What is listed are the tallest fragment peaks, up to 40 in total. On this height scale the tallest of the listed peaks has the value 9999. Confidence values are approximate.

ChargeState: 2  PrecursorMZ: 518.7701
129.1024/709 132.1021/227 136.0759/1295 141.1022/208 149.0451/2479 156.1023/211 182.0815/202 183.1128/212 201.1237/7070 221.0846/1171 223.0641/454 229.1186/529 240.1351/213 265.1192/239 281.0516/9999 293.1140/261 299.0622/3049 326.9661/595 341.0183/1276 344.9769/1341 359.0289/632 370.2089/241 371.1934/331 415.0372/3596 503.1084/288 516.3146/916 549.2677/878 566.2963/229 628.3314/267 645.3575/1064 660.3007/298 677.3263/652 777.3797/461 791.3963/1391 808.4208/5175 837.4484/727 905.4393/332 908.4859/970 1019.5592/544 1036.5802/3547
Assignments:
mz,ion
201.1237,a2
808.4208,y6
791.3963,y6-NH3
136.0759,Y immonium
645.3575,y5
516.3146,y4
549.2677,internal YEKQ
229.1186,b2
777.3797,b6
905.4393,b7
371.1934,y3-NH3
628.3314,y5-NH3
370.2089,y3-H2O
132.1021,y1
Peptide call: DIYEKQQL
Reliability: near certain
Mods: none
Calculated mass: 1035.5237 Da
Precursor mass error: +1.9 ppm
Matched intensity: 37%
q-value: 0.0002
Observed mass: 1035.526 Da
Order not fixed by the main ion series: D1-I2, K5-Q6

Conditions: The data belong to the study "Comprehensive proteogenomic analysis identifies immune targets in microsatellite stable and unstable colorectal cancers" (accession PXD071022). Species sampled: Homo sapiens. Sample conditions: material: primary tumor tissue (colon); clinical group: colorectal signet ring cell carcinoma; extract: HLA class I peptides (W6/32 immunoprecipitation). A protease was not used on the sample before the peptides were measured. Spectrometer: Orbitrap Ascend.